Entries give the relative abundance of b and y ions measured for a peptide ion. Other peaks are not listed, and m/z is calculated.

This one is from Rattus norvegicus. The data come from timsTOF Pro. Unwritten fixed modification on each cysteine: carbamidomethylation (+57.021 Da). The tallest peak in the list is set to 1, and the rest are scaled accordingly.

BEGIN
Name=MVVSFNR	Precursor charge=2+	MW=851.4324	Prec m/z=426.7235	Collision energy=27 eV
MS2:
231.116/0.14 b2,436.230/0.16 y3,523.262/0.44 y4,
622.331/1.00 y5,721.399/0.41 y6
END

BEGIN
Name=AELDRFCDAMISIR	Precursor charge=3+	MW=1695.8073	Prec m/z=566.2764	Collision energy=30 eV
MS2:
310.183/0.36 y5++,375.235/0.77 y3,488.319/0.87 y4,
504.216/0.86 b8++,556.765/0.79 y9++,585.299/0.64 b5,
619.360/1.00 y5,634.816/0.81 y10++,690.397/0.59 y6,
692.329/0.91 y11++,748.871/0.63 y12++,805.424/0.53 y7,
813.392/0.77 y13++,1007.425/0.62 b8,1078.462/0.24 b9,
1112.523/0.59 y9
END

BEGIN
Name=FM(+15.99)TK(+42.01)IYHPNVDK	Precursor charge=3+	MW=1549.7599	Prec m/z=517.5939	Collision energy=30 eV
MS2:
262.140/0.50 y2,361.208/0.81 y3,436.717/0.70 y7++,
475.251/0.34 y4,493.259/0.87 y8++,572.304/0.92 y5,
578.311/0.63 y9++,628.835/1.00 y10++,679.348/0.71 b5,
702.353/0.65 y11++,709.363/0.41 y6,872.426/0.76 y7,
985.510/0.11 y8,1076.523/0.58 b8,1256.663/0.17 y10
END

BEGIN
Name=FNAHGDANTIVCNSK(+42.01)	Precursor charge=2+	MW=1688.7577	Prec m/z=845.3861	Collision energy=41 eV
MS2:
262.119/0.49 b2,276.155/0.18 y2,390.198/0.54 y3,
470.215/0.38 b4,527.236/0.39 b5,550.229/1.00 y4,
642.263/0.43 b6,649.297/0.92 y5,713.300/0.84 b7,
762.381/0.18 y6,827.343/0.43 b8,863.429/0.46 y7,
928.391/0.54 b9,977.472/0.24 y8,1041.475/0.51 b10,
1140.543/0.59 b11,1220.558/0.09 y11,1300.574/0.83 b12,
1357.616/0.17 y12,1414.617/0.30 b13
END

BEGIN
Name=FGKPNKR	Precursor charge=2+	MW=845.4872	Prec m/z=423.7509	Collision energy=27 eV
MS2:
303.214/0.10 y2,417.257/0.07 y3,514.310/1.00 y4,
544.288/0.05 b5,642.405/0.14 y5,672.383/0.06 b6,
699.426/0.13 y6
END

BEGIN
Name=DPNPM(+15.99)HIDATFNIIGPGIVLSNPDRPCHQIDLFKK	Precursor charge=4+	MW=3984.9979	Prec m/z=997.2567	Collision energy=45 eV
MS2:
685.296/0.63 b12++,741.838/0.65 b13++,936.388/0.21 b8,
1007.425/1.00 b9,1188.619/0.57 y9,1196.134/0.68 y21++,
1252.676/0.27 y22++,1255.541/0.46 b11
END

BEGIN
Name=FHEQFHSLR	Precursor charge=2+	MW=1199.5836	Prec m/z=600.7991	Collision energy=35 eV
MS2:
285.135/0.68 b2,375.235/0.38 y3,414.177/0.62 b3,
512.294/0.33 y4,542.236/0.58 b4,659.362/0.69 y5,
689.304/0.38 b5,787.421/1.00 y6,826.363/0.46 b6,
916.464/0.91 y7,1026.479/0.32 b8
END

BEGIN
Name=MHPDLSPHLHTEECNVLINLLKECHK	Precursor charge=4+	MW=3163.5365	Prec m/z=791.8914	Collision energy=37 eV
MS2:
269.107/0.93 b2,444.202/0.82 y3,464.258/0.83 y7++,
573.245/0.39 y4,594.270/0.37 b5,681.302/0.56 b6,
701.340/1.00 y5,740.919/0.73 y12++,778.355/0.76 b7,
814.424/0.13 y6,885.456/0.88 y14++,915.414/0.63 b8,
927.508/0.52 y7,1041.551/0.64 y8,1062.504/0.85 b18++,
1069.030/0.61 y17++,1154.635/0.24 y9,1242.628/0.53 y20++
END

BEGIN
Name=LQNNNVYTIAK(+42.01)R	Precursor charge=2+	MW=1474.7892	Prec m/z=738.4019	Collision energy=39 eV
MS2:
356.193/0.70 b3,416.262/1.00 y3,529.346/0.61 y4,
584.279/0.57 b5,630.393/0.64 y5,793.457/0.93 y6,
892.525/0.90 y7,1006.568/0.50 y8,1120.611/0.90 y9,
1234.654/0.31 y10
END